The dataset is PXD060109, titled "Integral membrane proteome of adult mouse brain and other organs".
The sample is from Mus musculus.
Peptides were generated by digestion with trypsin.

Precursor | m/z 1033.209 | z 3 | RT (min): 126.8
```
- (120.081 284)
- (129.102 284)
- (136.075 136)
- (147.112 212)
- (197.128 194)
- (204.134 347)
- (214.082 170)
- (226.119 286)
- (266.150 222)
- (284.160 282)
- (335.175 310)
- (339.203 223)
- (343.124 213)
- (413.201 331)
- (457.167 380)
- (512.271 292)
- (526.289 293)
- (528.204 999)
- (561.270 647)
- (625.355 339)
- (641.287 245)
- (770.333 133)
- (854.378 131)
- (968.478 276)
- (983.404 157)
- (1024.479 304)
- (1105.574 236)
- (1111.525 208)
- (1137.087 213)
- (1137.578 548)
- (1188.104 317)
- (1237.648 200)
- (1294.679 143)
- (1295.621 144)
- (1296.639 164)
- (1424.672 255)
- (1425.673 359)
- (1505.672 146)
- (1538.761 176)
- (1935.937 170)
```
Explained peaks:
mz,ion
129.102,y1-H2O
147.112,y1
197.128,b2
266.150,b3-H2O
284.160,b3
512.271,b5
625.355,b6
Best candidate: VPSVEIVTPQLPTVEVEKEQLEM(ox)VEMK
Chance of being right: 0.45
Competing matches: VPSVEIVTPQLPTVEVEKEQLEMVEM(ox)K (0.15); something unlisted (0.40)
Localization is not certain.
Neutral mass: 3096.605 Da